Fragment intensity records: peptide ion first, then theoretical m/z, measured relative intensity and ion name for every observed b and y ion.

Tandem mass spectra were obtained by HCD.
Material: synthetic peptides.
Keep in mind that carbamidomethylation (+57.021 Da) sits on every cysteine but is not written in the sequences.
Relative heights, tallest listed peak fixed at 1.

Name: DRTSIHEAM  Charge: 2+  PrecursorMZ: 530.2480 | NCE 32
150.0583=0.18 "y1"
221.0954=0.07 "y2"
272.1353=0.01 "b2"
350.1380=0.02 "y3"
355.6826=0.98 "b6^2"
420.2039=1.00 "b7^2"
455.7225=0.44 "b8^2"
460.2150=0.06 "b4"
472.7346=0.05 "y8^2"
487.1969=0.06 "y4"
573.2991=0.79 "b5"
710.3580=0.29 "b6"
839.4006=0.04 "b7"
910.4377=0.01 "b8"

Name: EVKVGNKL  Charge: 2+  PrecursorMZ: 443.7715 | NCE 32
132.1019=0.60 "y1"
260.1969=0.47 "y2"
329.7159=0.36 "y6^2"
378.2242=0.59 "b7^2"
379.2502=0.16 "y7^2"
431.2613=0.84 "y4"
513.3031=0.31 "b5"
530.3297=0.84 "y5"
658.4246=1.00 "y6"
755.4410=0.27 "b7"

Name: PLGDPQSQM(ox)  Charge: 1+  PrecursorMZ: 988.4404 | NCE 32
166.0532=0.11 "y1"
211.1441=0.07 "b2"
268.1656=0.04 "b3"
294.1118=0.09 "y2"
381.1439=0.24 "y3"
383.1925=0.62 "b4"
480.2453=0.06 "b5"
509.2024=0.04 "y4"
606.2552=1.00 "y5"
608.3038=0.25 "b6"
695.3359=0.16 "b7"
721.2821=0.03 "y6"
778.3036=0.03 "y7"
823.3945=0.19 "b8"
891.3876=0.02 "y8"

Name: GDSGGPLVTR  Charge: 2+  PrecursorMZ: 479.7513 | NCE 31
173.0557=0.25 "b2"
175.1190=0.10 "y1"
260.0877=0.08 "b3"
276.1666=0.47 "y2"
293.1896=0.74 "y5^2"
317.1092=0.04 "b4"
321.7003=0.18 "y6^2"
350.2110=0.01 "y7^2"
374.1306=0.08 "b5"
375.2350=0.38 "y3"
393.7271=0.08 "y8^2"
451.2405=0.01 "y9^2"
488.3191=0.19 "y4"
584.2675=0.02 "b7"
585.3719=1.00 "y5"
642.3933=0.69 "y6"
699.4148=0.73 "y7"
786.4468=0.47 "y8"

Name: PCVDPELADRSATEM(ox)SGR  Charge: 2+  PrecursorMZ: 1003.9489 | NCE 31
175.1190=0.03 "y1"
232.1404=0.01 "y2"
258.0907=0.06 "b2"
357.1591=0.01 "b3"
466.2079=0.01 "y4"
472.1860=0.11 "b4"
505.7378=0.03 "y9^2"
655.3119=0.06 "y12^2"
698.2814=0.01 "b6"
768.3596=1.00 "y14^2"
811.3655=0.01 "b7"
825.8730=0.01 "y15^2"
854.3672=0.01 "y8"
997.4295=0.04 "b9"
1010.4684=0.04 "y9"
1541.6901=0.01 "b14"

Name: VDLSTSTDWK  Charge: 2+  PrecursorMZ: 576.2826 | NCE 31
147.1128=0.10 "y1"
215.1026=0.69 "b2"
328.1867=0.11 "b3"
333.1921=0.55 "y2"
415.2187=0.04 "b4"
448.2191=0.11 "y3"
549.2667=0.11 "y4"
636.2988=0.27 "y5"
737.3464=0.57 "y6"
824.3785=1.00 "y7"
937.4625=0.64 "y8"
1052.4895=0.52 "y9"

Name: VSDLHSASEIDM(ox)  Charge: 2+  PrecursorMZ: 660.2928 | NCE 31
166.0532=0.84 "y1"
187.1077=0.03 "b2"
281.0802=1.00 "y2"
302.1347=0.03 "b3"
394.1642=0.11 "y3"
463.7143=0.03 "b9^2"
552.2776=0.16 "b5"
577.7698=0.04 "b11^2"
639.3097=0.12 "b6"
710.3468=0.14 "b7"
797.3788=0.12 "b8"
926.4214=0.40 "b9"
1039.5055=0.22 "b10"
1154.5323=0.19 "b11"

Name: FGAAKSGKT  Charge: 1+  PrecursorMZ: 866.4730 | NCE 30
205.0972=0.16 "b2"
276.1343=1.00 "b3"
347.1714=0.72 "b4"
392.2140=0.21 "y4"
475.2664=0.46 "b5"
520.3090=0.45 "y5"
562.2984=0.77 "b6"
591.3461=0.24 "y6"
619.3198=0.36 "b7"
662.3832=0.10 "y7"
747.4148=0.88 "b8"